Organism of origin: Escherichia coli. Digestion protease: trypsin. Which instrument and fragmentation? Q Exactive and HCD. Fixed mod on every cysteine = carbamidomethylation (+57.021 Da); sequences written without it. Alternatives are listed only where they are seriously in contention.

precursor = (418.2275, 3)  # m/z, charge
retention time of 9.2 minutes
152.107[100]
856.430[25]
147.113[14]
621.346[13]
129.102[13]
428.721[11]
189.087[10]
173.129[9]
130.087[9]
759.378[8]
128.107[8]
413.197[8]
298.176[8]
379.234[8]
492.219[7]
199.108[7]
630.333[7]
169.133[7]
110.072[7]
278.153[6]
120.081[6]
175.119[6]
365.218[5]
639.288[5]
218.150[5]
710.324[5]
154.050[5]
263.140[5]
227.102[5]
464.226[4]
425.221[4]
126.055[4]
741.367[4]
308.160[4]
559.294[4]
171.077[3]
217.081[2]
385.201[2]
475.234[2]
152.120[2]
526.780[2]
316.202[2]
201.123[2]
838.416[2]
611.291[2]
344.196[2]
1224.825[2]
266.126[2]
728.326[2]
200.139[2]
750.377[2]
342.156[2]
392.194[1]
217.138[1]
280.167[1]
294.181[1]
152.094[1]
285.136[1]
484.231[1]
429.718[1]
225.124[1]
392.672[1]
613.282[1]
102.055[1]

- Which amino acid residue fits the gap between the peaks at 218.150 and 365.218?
  The gap amounts to 147.068; the matching residue is phenylalanine (F) at residue mass 147.068.

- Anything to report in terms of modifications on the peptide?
  Yes; crotonylation on K3.

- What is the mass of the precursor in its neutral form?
  Applying (m/z − 1.00728) × 3 yields 1251.661 Da.

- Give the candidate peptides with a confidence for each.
  #1 VTK(cr)PEAGHFAK | 99%

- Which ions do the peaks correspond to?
  856.430 y8, 147.113 y1, 129.102 y1-18, 428.721 y8(2+), 173.129 a2, 130.087 y1-17, 759.378 y7, 379.234 b3-18, 492.219 int(PEAGH), 630.333 y6, 110.072 imm(H), 120.081 imm(F), 365.218 y3, 639.288 int(PEAGHF), 218.150 y2, 741.367 y7-18, 559.294 y5, 526.780 y9(2+), 201.123 b2, 838.416 y8-18, 266.126 int(AGH), 200.139 y2-18, 342.156 int(GHF), 102.055 imm(E)

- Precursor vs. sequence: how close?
  The theoretical m/z is 418.2277, which gives an error of -0.4 ppm.

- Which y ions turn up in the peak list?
  y1, y2, y3, y5, y6, y7, y8 and y9.

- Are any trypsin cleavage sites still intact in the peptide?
  Missed sites: 0.